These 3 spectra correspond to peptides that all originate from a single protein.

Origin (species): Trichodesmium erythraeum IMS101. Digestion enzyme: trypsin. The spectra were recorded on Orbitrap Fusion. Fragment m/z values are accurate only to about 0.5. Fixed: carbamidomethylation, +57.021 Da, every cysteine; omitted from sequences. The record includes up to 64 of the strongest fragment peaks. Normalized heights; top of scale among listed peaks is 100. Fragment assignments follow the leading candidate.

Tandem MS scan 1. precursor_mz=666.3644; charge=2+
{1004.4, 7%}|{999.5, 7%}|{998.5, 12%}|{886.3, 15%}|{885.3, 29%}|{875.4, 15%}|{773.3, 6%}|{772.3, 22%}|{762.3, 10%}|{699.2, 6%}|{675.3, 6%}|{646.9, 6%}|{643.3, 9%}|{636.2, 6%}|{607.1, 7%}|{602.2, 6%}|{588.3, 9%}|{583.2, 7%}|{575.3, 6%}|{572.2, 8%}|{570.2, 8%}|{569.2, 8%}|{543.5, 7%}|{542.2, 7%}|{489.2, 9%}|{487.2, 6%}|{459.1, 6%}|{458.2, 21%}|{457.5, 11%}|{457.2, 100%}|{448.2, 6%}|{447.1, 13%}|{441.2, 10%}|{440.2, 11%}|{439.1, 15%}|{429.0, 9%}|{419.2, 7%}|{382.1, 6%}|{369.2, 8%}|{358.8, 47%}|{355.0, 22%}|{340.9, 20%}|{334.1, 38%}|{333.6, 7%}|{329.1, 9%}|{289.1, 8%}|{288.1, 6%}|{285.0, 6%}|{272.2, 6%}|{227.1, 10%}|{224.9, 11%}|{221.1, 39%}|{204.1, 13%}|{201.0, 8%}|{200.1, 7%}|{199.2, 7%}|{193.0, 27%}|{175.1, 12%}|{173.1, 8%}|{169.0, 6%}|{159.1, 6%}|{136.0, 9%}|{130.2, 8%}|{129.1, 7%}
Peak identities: y2 +GK = 204.1 | y5 +PGV = 457.2 | y6 +D = 572.2 | y7 +A = 643.3 | y8 +E = 772.3 | y9 +I = 885.3 | y10 +I = 998.5 | b2 +GY = 221.1 | b3 +L = 334.1 | b4 +I = 447.1 | b8 = 875.4 | y5-H2O = 439.1 | b5-H2O = 542.2 | a2 = 193.0 | a4 = 419.2 | Imm-Y = 136.0 | y8 isotope = 773.3 | y9 isotope = 886.3 | y10 isotope = 999.5
Candidate: GYLIIEADPGVGK
Estimated probability: 0.99

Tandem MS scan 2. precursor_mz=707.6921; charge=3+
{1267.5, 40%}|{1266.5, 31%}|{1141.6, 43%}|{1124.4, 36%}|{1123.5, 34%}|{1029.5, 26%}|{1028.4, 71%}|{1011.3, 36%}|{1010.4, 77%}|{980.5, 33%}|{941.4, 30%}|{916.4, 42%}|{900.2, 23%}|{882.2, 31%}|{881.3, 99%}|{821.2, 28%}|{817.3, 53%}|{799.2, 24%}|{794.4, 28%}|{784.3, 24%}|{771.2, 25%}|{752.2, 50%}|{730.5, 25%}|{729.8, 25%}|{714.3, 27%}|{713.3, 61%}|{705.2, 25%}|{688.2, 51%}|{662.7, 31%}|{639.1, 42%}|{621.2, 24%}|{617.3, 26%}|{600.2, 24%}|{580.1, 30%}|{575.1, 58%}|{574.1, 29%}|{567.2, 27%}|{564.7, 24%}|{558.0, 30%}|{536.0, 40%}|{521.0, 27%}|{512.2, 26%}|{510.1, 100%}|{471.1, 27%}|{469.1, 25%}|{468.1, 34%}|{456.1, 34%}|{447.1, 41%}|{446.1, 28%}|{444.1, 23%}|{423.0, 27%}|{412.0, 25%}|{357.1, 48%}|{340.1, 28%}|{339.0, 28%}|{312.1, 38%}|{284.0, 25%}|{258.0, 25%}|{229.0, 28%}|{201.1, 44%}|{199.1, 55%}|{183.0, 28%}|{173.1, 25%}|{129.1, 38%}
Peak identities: y3 +M(+15.99)EK = 423.0 | y4 +S = 510.1 | y5 +E = 639.1 | y6 +I = 752.2 | y7 +E = 881.3 | y8 +V = 980.5 | y12 2+ = 705.2 | b3 +KDI = 357.1 | b4 +V = 456.1 | b6 +QE = 713.3 | b8 +VE = 941.4 | b8 2+ = 471.1 | b9 +S = 1028.4 | b10 +L = 1141.6 | y1-H2O = 129.1 | y2-H2O = 258.0 | b3-NH3 = 340.1 | b5-NH3 = 567.2 | b7-H2O = 794.4 | a7 = 784.3 | b11 2+ or y5-H2O = 621.2 | b6 isotope = 714.3 | y7 isotope = 882.2 | b9 isotope = 1029.5
Candidate: KDIVQEVESLVEIESM(+15.99)EK
Estimated probability: 0.99

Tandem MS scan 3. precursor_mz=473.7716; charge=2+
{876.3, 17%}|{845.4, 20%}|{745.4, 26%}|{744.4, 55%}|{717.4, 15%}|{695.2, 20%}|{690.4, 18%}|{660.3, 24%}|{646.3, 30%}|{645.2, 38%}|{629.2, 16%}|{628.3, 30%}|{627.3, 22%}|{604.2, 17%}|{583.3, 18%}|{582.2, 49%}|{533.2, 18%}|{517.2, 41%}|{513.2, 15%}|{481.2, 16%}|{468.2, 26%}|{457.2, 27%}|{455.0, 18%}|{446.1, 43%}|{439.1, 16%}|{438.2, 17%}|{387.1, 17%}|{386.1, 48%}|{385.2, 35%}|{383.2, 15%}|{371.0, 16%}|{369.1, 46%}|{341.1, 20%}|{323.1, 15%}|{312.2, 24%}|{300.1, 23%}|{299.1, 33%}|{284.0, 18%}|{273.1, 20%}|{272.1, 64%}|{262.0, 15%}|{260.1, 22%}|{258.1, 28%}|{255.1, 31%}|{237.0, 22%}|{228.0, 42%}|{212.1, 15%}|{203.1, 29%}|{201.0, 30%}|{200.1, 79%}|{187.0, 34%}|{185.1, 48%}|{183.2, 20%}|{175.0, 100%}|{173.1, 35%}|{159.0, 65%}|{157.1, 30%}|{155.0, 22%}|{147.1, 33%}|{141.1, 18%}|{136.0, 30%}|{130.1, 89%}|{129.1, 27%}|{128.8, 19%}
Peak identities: y1 +K = 147.1 | y2 +I = 260.1 | y3 +W = 446.1 | y4 +A = 517.2 | y5 +Q = 645.2 | y5 2+ = 323.1 | y6 +V = 744.4 | y7 +T = 845.4 | b2 +TT = 203.1 | y1-H2O = 129.1 | b3-H2O = 284.0 | a2 = 175.0 | Imm-W = 159.0 | y6 isotope = 745.4
Candidate: TTVQAWIK
Estimated probability: 0.99

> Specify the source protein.
Nephrocystin 3-like N-terminal domain-containing protein (Tery_3205, Q10ZJ9).

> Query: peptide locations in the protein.
GYLIIEADPGVGK (264-276), TTVQAWIK (432-439), KDIVQEVESLVEIESMEK (575-592).

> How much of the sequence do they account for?
Coverage by residue: 39 of 606 (6%).